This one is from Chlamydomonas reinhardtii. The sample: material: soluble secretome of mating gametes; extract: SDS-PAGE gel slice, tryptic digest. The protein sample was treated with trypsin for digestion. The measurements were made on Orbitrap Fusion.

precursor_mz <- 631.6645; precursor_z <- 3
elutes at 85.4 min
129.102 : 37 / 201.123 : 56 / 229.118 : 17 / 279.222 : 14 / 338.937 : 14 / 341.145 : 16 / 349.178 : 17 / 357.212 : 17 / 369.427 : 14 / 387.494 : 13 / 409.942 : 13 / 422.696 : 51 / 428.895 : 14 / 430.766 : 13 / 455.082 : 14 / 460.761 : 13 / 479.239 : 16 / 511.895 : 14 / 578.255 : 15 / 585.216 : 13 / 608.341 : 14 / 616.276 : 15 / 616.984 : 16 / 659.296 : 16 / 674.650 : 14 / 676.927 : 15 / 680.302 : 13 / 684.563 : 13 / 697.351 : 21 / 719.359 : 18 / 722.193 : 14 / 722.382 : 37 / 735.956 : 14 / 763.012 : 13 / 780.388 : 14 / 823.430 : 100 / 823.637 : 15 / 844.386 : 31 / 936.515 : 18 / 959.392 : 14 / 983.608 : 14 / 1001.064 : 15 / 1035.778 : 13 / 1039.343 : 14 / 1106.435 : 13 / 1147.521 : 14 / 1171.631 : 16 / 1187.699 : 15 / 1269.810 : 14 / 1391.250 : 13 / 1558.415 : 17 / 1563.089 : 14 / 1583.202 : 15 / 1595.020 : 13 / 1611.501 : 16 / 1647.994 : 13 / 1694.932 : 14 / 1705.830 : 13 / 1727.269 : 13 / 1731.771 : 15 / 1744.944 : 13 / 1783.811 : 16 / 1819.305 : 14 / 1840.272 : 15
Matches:
1) DIKPENM(+15.99)LLTNSFQVK, probability 99%
Molecular formula: C83H137N21O27S | Monoisotopic mass: 1891.9713 Da | Error: +0.2 ppm | Share of listed intensity explained: 40% | Bond coverage: 8 of 15 | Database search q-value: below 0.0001 | Source protein: Protein kinase domain-containing protein (CHLRE_12g537400v5, A0A2K3D589) | Stretches of unproven order: D1-I2, P4-N6, S12-K16
Peaks accounted for:
129.102 : 37 = y1-H2O / 201.123 : 56 = a2 / 229.118 : 17 = b2 / 279.222 : 14 = ? / 338.937 : 14 = ? / 341.145 : 16 = internal PEN / 349.178 : 17 = b6^2 / 357.212 : 17 = b3 / 369.427 : 14 = ? / 387.494 : 13 = ? / 409.942 : 13 = ? / 422.696 : 51 = b7^2 / 428.895 : 14 = ? / 430.766 : 13 = ? / 455.082 : 14 = ? / 460.761 : 13 = ? / 479.239 : 16 = b8^2 / 511.895 : 14 = ? / 578.255 : 15 = ? / 585.216 : 13 = ? / 608.341 : 14 = y5 / 616.276 : 15 = ? / 616.984 : 16 = ? / 659.296 : 16 = ? / 674.650 : 14 = ? / 676.927 : 15 = ? / 680.302 : 13 = ? / 684.563 : 13 = ? / 697.351 : 21 = b6 / 719.359 : 18 = ? / 722.193 : 14 = ? / 722.382 : 37 = y6 / 735.956 : 14 = ? / 763.012 : 13 = ? / 780.388 : 14 = b7-CH4SO / 823.430 : 100 = y7 / 823.637 : 15 = ? / 844.386 : 31 = b7 / 936.515 : 18 = y8 / 959.392 : 14 = ? / 983.608 : 14 = ? / 1001.064 : 15 = ? / 1035.778 : 13 = ? / 1039.343 : 14 = ? / 1106.435 : 13 = ? / 1147.521 : 14 = ? / 1171.631 : 16 = ? / 1187.699 : 15 = ? / 1269.810 : 14 = ? / 1391.250 : 13 = ? / 1558.415 : 17 = ? / 1563.089 : 14 = ? / 1583.202 : 15 = ? / 1595.020 : 13 = ? / 1611.501 : 16 = ? / 1647.994 : 13 = ? / 1694.932 : 14 = ? / 1705.830 : 13 = ? / 1727.269 : 13 = ? / 1731.771 : 15 = ? / 1744.944 : 13 = ? / 1783.811 : 16 = ? / 1819.305 : 14 = ? / 1840.272 : 15 = ?